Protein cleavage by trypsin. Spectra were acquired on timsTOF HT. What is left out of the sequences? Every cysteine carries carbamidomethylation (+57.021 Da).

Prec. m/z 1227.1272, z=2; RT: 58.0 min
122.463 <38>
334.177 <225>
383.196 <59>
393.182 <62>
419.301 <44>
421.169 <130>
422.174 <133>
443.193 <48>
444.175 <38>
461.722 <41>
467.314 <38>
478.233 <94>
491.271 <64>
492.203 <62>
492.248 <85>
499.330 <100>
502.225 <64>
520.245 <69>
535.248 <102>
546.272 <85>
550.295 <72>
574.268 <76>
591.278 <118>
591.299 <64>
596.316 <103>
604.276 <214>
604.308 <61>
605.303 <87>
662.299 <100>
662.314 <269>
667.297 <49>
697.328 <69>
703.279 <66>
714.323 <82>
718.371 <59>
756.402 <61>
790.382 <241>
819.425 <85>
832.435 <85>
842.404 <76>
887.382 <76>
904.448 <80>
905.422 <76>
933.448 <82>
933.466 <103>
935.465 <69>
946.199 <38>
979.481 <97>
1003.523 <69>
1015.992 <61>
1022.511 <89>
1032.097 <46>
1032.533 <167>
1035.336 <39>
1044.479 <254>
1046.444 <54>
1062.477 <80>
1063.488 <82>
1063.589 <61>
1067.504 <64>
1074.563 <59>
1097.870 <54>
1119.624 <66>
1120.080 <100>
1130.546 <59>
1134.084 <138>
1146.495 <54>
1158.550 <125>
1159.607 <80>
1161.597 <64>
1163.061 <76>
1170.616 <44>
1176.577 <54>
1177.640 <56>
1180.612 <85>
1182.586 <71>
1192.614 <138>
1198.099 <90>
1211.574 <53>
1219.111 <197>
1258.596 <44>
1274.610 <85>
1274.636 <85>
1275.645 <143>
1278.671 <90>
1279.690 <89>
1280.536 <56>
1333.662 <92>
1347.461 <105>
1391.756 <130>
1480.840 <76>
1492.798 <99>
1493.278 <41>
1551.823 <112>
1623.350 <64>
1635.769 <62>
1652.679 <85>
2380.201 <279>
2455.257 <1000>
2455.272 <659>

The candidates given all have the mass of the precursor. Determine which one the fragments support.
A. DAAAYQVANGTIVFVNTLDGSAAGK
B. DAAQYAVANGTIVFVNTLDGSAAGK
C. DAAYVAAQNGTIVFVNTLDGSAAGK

C, which is DAAYVAAQNGTIVFVNTLDGSAAGK.

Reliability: 99%
Ions assigned: internal-AYV 334.18 | b4 421.17 | a5 492.25 | b5-H2O 502.23 | b5 520.25 | b6 591.28 | b7 662.31 | y8 718.37 | b8 790.38 | y9 819.43 | y17 2+ 832.44 | b9-NH3 887.38 | y10 933.47 | y11 1032.53 | b11-H2O 1044.48 | b11 1062.48 | b11 iso1 1063.49 | y23 2+ 1134.08 | b12-NH3 1158.55 | y12-H2O 1161.60 | b13 1274.64 | y13 1278.67 | y14 1391.76 | y15 1492.80